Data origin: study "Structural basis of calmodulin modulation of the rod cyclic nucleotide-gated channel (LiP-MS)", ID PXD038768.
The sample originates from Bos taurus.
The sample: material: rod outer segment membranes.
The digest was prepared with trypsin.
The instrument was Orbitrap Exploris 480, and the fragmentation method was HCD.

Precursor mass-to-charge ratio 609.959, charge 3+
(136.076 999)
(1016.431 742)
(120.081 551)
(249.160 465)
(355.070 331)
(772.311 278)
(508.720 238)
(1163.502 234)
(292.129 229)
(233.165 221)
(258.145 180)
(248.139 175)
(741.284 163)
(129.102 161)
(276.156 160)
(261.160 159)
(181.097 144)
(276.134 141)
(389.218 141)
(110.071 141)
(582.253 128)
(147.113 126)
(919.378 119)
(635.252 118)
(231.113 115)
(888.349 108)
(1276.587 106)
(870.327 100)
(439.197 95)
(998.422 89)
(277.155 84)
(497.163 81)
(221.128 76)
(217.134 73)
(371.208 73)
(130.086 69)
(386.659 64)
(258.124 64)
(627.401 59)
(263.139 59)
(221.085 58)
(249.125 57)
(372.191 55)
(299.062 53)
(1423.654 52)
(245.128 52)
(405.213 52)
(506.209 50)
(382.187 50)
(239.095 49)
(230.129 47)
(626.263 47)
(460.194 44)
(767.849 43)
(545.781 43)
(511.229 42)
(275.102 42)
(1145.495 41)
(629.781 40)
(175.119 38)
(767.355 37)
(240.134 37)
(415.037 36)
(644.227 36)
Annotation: 147.113 y1 +K, 276.156 y2 +E, 506.209 y4 +DD, 635.252 y5 +E, 772.311 y6 +H, 386.659 y6^2+, 919.378 y7 +F, 460.194 y7^2+, 1016.431 y8 +P, 508.720 y8^2+, 1163.502 y9 +F, 582.253 y9^2+, 1276.587 y10 +L, 1423.654 y11 +F, 277.155 b2 +IY, 405.213 b3 +Q, 129.102 y1-H2O, 130.086 y1-NH3, 258.145 y2-H2O, 998.422 y8-H2O, 1145.495 y9-H2O, 767.355 y12-H2O^2+, 767.849 b12-H2O^2+, 249.160 a2, 217.134 int(FP-CO), 233.165 int(FL-CO), 245.128 int(FP), 248.139 int(QF-CO), 261.160 int(FL), 276.134 int(QF), 292.129 int(YQ), 382.187 int(PFH), 389.218 int(QFL), 439.197 int(YQF), 497.163 int(HEDD), 511.229 int(PFHE), 741.284 int(PFHEDD), 110.071 imm(H), 120.081 imm(F), 136.076 imm(Y)
Peptide candidates:
1. IYQFLFPFHEDDEK	very high, 99%
Elemental formula: C88H118N18O25
Calculated mass: 1826.8516 Da
Matched intensity: 80%
Bonds covered: 11 of 13
Protein's organism: Bos taurus
Residues the ladder does not order: I1-Y2